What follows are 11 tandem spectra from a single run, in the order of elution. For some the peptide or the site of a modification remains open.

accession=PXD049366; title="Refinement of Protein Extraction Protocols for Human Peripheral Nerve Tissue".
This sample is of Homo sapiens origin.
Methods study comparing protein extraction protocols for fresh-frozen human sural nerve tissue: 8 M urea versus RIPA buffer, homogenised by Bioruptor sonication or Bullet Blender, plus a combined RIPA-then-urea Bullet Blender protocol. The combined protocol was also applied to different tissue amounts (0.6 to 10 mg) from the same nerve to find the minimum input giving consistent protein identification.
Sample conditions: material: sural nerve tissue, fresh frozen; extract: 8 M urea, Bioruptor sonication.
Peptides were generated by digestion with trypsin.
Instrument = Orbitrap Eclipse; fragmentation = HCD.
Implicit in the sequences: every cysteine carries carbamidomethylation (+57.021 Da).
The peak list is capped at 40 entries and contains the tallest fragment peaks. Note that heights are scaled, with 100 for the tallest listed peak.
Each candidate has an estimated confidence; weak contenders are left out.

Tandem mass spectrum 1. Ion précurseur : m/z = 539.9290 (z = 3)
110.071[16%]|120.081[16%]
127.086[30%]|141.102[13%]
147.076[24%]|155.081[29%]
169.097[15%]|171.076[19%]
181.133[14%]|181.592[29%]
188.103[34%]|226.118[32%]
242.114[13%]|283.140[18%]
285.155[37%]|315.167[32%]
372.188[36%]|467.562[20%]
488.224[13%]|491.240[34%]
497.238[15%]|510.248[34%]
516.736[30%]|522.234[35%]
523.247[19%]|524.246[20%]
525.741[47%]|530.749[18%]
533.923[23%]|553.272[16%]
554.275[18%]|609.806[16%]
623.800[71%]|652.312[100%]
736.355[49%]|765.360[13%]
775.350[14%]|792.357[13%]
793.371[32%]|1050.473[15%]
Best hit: HGNRGETGPSGPVGPAGA (probable, 90%)
PTMs: none
Chemical formula: C66H104N24O24
Protein: Collagen alpha-2(I) chain (COL1A2, P08123)
Identified fragments:
m/z 110.071: H immonium
m/z 127.086: internal-GP-CO
m/z 141.102: internal-PA-CO
m/z 147.076: y2
m/z 155.081: internal-GP
m/z 169.097: internal-PA
m/z 226.118: internal-GPA
m/z 242.114: internal-GPS
m/z 283.140: internal-GPAG
m/z 315.167: y4
m/z 372.188: y5
m/z 488.224: b10-H2O++
m/z 516.736: b11-H2O++
m/z 525.741: b11++
m/z 533.923: precursor-H2O+++
m/z 623.800: b13++
m/z 652.312: b14++
m/z 736.355: b16++
m/z 1050.473: b11

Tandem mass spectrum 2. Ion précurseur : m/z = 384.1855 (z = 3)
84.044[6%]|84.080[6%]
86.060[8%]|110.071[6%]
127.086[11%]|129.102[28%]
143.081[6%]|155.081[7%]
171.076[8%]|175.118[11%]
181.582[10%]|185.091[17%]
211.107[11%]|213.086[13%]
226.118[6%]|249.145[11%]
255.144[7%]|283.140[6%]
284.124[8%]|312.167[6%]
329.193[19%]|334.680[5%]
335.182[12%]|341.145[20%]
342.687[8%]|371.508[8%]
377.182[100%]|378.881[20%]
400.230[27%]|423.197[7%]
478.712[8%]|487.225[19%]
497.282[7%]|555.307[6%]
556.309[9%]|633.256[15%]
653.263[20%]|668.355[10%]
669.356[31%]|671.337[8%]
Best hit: GPGGPGGPGGPMGR (possible, 60%)
Identified fragments:
m/z 127.086: a2
m/z 155.081: b2
m/z 175.118: y1
m/z 423.197: b6
m/z 671.337: y7

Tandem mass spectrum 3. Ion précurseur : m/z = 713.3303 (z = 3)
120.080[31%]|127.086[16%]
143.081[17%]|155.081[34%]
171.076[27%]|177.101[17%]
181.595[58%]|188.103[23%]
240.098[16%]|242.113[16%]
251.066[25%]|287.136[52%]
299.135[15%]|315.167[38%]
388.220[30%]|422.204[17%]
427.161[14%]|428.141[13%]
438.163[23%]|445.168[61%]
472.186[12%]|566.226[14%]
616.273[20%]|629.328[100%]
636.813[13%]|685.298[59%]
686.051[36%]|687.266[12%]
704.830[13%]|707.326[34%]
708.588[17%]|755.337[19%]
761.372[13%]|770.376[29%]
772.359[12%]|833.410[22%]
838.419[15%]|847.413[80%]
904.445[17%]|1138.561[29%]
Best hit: GSDGQPGPP[+15.9949]GPP[+15.9949]GTAGFPGSP[+15.9949]GAK (unlikely, 30%)
Identified fragments:
m/z 120.080: F immonium
m/z 127.086: internal-PG-CO
m/z 143.081: internal-P[+15.9949]G-CO
m/z 155.081: internal-PG
m/z 171.076: internal-P[+15.9949]G
m/z 242.113: internal-PGS
m/z 287.136: internal-GTAG
m/z 315.167: y7++
m/z 388.220: y4
m/z 422.204: internal-PGPP[+15.9949]G
m/z 427.161: b5-H2O
m/z 428.141: b5-NH3
m/z 445.168: b5
m/z 629.328: y7
m/z 636.813: y14++
m/z 707.326: precursor-H2O+++
m/z 761.372: y17-H2O++
m/z 770.376: y17++
m/z 833.410: y9
m/z 847.413: y19++
m/z 904.445: y10

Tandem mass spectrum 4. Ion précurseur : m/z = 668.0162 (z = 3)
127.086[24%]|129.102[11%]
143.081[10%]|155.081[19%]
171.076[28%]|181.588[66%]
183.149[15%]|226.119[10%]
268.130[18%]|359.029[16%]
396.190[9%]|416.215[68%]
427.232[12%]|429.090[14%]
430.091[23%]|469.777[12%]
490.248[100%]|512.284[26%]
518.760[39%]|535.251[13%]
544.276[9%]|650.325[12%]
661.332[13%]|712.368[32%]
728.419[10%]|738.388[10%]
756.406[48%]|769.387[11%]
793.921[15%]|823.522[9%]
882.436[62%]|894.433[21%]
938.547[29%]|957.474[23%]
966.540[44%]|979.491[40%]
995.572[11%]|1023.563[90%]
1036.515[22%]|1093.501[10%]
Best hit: DGVRGLTGPIGPP[+15.9949]GPAGAPGDK (possible, 40%)
Identified fragments:
m/z 127.086: internal-GP-CO
m/z 129.102: y1-H2O
m/z 143.081: internal-P[+15.9949]G-CO
m/z 155.081: internal-GP
m/z 171.076: internal-P[+15.9949]G
m/z 226.119: internal-GPA
m/z 268.130: internal-GPP[+15.9949]
m/z 396.190: internal-P[+15.9949]GPAG
m/z 416.215: y4
m/z 427.232: b9++
m/z 490.248: y11++
m/z 512.284: b11++
m/z 518.760: y12++
m/z 544.276: y6
m/z 712.368: y8
m/z 738.388: b8-H2O
m/z 756.406: b8
m/z 769.387: y9
m/z 793.921: b18++
m/z 882.436: y10
m/z 938.547: a10
m/z 966.540: b10
m/z 979.491: y11
m/z 995.572: a11
m/z 1023.563: b11
m/z 1036.515: y12

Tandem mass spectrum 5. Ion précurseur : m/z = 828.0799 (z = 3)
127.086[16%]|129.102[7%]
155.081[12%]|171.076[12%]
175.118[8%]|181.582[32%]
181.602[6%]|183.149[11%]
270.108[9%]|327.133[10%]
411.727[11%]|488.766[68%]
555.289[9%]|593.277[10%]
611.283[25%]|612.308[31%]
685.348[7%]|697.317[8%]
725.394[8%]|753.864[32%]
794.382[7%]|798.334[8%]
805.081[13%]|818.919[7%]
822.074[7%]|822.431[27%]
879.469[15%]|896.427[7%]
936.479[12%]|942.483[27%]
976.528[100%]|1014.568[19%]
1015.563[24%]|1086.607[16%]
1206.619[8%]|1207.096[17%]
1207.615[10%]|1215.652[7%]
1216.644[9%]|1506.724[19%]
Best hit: GPP[+15.9949]GP[+15.9949]VGP[+15.9949]SGKDGANGIPGPIGP[+15.9949]P[+15.9949]GPR (unlikely, 5%) / GPP[+15.9949]GP[+15.9949]VGP[+15.9949]SGKDGANGIPGPIGPP[+15.9949]GP[+15.9949]R (unlikely, 5%) / GP[+15.9949]P[+15.9949]GP[+15.9949]VGPSGKDGANGIPGPIGP[+15.9949]P[+15.9949]GPR (unlikely, 5%) / GP[+15.9949]P[+15.9949]GP[+15.9949]VGPSGKDGANGIPGPIGPP[+15.9949]GP[+15.9949]R (unlikely, 5%)
The fragments leave the site open.
Identified fragments (best match):
m/z 127.086: a2
m/z 155.081: b2
m/z 171.076: internal-P[+15.9949]G
m/z 175.118: y1
m/z 411.727: y8++
m/z 488.766: y10++
m/z 555.289: y5
m/z 612.308: y6
m/z 697.317: b16++
m/z 725.394: y7
m/z 753.864: b17++
m/z 794.382: b9
m/z 822.074: precursor-H2O+++
m/z 822.431: y8
m/z 879.469: y9
m/z 936.479: y20-NH3++
m/z 976.528: y10
m/z 1506.724: b17

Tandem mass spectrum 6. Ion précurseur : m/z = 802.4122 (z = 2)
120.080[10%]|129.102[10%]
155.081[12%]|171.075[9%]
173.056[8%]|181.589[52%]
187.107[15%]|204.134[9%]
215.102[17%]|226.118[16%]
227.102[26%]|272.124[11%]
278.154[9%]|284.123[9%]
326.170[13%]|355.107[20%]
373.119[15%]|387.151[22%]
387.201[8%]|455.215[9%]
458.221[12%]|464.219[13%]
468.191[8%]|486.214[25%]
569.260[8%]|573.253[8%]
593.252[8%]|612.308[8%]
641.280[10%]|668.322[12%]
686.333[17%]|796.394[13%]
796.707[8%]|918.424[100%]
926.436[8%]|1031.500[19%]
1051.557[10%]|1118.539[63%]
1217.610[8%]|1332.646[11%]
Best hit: GDVDVSLPKMEGDLK isolated at M+1 (possible, 50%)
Identified fragments:
m/z 129.102: y1-H2O
m/z 173.056: b2
m/z 272.124: b3
m/z 387.151: b4
m/z 458.221: a5
m/z 486.214: b5
m/z 573.253: b6
m/z 668.322: b7-H2O
m/z 686.333: b7

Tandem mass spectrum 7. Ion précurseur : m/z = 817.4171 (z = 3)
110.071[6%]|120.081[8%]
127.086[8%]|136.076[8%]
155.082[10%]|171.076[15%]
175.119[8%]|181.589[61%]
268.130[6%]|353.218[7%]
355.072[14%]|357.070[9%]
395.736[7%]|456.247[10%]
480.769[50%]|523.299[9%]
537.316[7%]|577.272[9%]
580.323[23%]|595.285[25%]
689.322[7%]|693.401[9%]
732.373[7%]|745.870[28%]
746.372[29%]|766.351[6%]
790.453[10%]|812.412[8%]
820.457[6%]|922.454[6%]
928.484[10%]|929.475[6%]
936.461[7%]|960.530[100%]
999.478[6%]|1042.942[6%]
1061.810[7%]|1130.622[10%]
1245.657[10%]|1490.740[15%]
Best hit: GPP[+15.9949]GP[+15.9949]VGPSGKDGANGIP[+15.9949]GPIGPPGPR (unlikely, 15%) / GPP[+15.9949]GPVGP[+15.9949]SGKDGANGIP[+15.9949]GPIGPPGPR (unlikely, 10%) / GP[+15.9949]P[+15.9949]GPVGPSGKDGANGIP[+15.9949]GPIGPPGPR (unlikely, 10%)
The fragments leave the site open.
Identified fragments (best match):
m/z 127.086: a2
m/z 155.082: b2
m/z 171.076: internal-P[+15.9949]G
m/z 175.119: y1
m/z 268.130: b3
m/z 395.736: y8++
m/z 480.769: y10++
m/z 523.299: y5
m/z 537.316: y11++
m/z 580.323: y6
m/z 595.285: b14-NH3++
m/z 689.322: b16++
m/z 693.401: y7
m/z 745.870: b17++
m/z 746.372: b17++ isotope
m/z 790.453: y8
m/z 960.530: y10
m/z 1130.622: y12
m/z 1490.740: b17

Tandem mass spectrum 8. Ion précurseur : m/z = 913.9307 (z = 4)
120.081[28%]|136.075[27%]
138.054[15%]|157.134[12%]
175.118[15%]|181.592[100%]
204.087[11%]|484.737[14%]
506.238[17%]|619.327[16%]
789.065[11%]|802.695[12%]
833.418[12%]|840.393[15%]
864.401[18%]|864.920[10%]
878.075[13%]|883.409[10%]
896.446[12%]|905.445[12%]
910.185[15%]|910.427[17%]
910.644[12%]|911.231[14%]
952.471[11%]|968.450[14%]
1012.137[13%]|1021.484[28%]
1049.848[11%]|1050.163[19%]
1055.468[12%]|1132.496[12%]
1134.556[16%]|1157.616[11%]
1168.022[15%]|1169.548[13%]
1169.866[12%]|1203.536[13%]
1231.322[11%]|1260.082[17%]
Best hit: AIVDCGFEHPSEVQ[+0.9840]HECIPQAILGMDVLCQAK (possible, 60%) / AIVDCGFEHPSEVQHECIPQ[+0.9840]AILGMDVLCQAK (unlikely, 10%)
The fragments leave the site open.
Identified fragments (best match):
m/z 120.081: F immonium
m/z 157.134: a2
m/z 506.238: y4
m/z 619.327: y5
m/z 802.695: b21+++
m/z 833.418: y7
m/z 840.393: b22+++
m/z 878.075: b23+++
m/z 1012.137: b27+++
m/z 1021.484: y9
m/z 1049.848: b28+++
m/z 1055.468: b18++
m/z 1134.556: y10
m/z 1168.022: b20++
m/z 1169.548: b31+++
m/z 1203.536: b21++
m/z 1260.082: b22++

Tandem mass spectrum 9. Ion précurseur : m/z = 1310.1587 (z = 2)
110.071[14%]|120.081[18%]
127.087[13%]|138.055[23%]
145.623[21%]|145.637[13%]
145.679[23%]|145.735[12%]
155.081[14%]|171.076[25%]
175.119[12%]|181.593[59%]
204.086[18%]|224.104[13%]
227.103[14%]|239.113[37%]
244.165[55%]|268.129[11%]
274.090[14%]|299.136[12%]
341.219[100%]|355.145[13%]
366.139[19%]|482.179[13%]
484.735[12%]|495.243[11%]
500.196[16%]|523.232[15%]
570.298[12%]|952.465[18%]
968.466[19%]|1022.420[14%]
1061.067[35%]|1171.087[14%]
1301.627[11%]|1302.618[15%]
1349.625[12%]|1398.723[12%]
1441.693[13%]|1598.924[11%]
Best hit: THTCPPCPAPELLGGPSVFLFPPK (possible, 60%)
Identified fragments:
m/z 110.071: H immonium
m/z 120.081: F immonium
m/z 239.113: b2
m/z 244.165: y2
m/z 299.136: internal-GGPS
m/z 341.219: y3
m/z 355.145: internal-CPP
m/z 482.179: b4-H2O
m/z 500.196: b4
m/z 523.232: internal-PPCPA
m/z 1022.420: b9
m/z 1301.627: precursor-NH3++

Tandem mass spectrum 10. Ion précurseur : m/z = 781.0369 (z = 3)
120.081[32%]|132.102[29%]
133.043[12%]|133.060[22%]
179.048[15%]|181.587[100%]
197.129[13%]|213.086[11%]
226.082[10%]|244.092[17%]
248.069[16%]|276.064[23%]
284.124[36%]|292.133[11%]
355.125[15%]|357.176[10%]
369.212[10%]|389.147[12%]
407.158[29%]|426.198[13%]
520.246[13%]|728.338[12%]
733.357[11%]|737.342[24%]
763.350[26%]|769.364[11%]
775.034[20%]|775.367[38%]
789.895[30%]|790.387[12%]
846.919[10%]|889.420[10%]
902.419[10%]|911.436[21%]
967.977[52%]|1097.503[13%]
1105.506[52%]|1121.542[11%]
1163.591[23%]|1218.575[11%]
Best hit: EENVGLHQTLDQTLNELN[+0.9840]CI (probable, 90%)
PTMs: deamidation on N18
Chemical formula: C97H157N27O38S
Protein: Tropomyosin alpha-4 chain (TPM4, P67936)
Identified fragments:
m/z 132.102: y1
m/z 133.043: C(cam) immonium
m/z 226.082: internal-EN-H2O
m/z 244.092: internal-EN
m/z 248.069: internal-N[+0.9840]C-CO
m/z 276.064: internal-N[+0.9840]C
m/z 292.133: y2
m/z 355.125: b3-H2O
m/z 357.176: internal-LDQ
m/z 389.147: y3-H2O
m/z 407.158: y3
m/z 520.246: y4
m/z 733.357: b13++
m/z 775.034: precursor-H2O+++
m/z 775.367: precursor-NH3+++
m/z 789.895: b14++
m/z 846.919: b15++
m/z 889.420: b8-H2O
m/z 902.419: b16-H2O++
m/z 911.436: b16++
m/z 967.977: b17++
m/z 1105.506: y9
m/z 1121.542: b10
m/z 1218.575: b11-H2O

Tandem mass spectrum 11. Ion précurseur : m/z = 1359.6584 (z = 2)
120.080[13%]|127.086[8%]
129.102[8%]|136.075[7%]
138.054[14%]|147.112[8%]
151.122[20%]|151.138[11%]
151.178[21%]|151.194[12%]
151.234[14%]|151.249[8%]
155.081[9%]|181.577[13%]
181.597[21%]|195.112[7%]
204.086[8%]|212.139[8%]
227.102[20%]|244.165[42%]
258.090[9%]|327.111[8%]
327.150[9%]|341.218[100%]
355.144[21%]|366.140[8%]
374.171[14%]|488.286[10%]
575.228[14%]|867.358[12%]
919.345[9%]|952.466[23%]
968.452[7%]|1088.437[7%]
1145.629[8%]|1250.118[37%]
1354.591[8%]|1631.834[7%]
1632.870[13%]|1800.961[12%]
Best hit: YGPPCPSCPAPEFLGGPSVFLFPPK (probable, 90%)
PTMs: only the fixed ones
Chemical formula: C129H184N28O33S2
Protein: Immunoglobulin heavy constant gamma 4 (IGHG4, P01861)
Identified fragments:
m/z 120.080: F immonium
m/z 129.102: y1-H2O
m/z 136.075: Y immonium
m/z 147.112: y1
m/z 244.165: y2
m/z 341.218: y3
m/z 355.144: internal-PPC
m/z 374.171: internal-PEF
m/z 488.286: y4
m/z 575.228: b5
m/z 919.345: b8
m/z 1145.629: y11